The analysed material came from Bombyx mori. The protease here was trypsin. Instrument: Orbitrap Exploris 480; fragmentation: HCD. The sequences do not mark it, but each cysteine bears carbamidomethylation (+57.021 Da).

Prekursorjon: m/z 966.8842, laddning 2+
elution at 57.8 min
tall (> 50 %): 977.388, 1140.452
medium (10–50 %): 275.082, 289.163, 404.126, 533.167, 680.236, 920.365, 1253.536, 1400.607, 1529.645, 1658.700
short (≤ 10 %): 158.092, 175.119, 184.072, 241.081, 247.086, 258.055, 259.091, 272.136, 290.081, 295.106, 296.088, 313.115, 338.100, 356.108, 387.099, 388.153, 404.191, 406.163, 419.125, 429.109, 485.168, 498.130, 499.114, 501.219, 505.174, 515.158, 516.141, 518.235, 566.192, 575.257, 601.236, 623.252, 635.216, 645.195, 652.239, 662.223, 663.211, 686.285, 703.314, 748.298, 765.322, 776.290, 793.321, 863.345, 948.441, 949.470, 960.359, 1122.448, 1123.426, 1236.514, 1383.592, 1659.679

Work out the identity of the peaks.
[(175.119, "y1 +R"), (289.163, "y2 +N"), (404.191, "y3 +D"), (518.235, "y4 +N"), (575.257, "y5 +G"), (703.314, "y6 +Q"), (863.345, "y7 +C"), (920.365, "y8 +G"), (977.388, "y9 +G"), (1140.452, "y10 +Y"), (1253.536, "y11 +I"), (1400.607, "y12 +F"), (1529.645, "y13 +E"), (765.322, "y13 2+"), (1658.700, "y14 +E"), (275.082, "b2 +NC"), (404.126, "b3 +E"), (533.167, "b4 +E"), (680.236, "b5 +F"), (793.321, "b6 +I"), (158.092, "y1-NH3"), (272.136, "y2-NH3"), (686.285, "y6-NH3"), (960.359, "y9-NH3"), (1122.448, "y10-H2O"), (1123.426, "y10-NH3"), (1236.514, "y11-NH3"), (258.055, "b2-NH3"), (387.099, "b3-NH3"), (515.158, "b4-H2O"), (516.141, "b4-NH3"), (662.223, "b5-H2O"), (663.211, "b5-NH3"), (776.290, "b6-NH3"), (247.086, "a2"), (505.174, "a4"), (652.239, "a5"), (241.081, "EE-H2O internal"), (259.091, "EE internal"), (290.081, "CE internal"), (388.153, "EEF-H2O internal"), (406.163, "EEF internal"), (419.125, "CEE internal"), (566.192, "CEEF internal")]

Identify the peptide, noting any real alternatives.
{"NCEEFIYGGCQGNDNR": "near certain"}

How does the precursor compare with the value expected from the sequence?
The deviation from the calculated m/z of 966.8836 is +0.6 ppm.

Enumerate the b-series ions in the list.
b2, b3, b4, b5 and b6.

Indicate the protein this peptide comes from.
Chymotrypsin inhibitor SCI-III (P07481), residues 35 to 50; the same sequence is also encoded elsewhere (other genes: 1).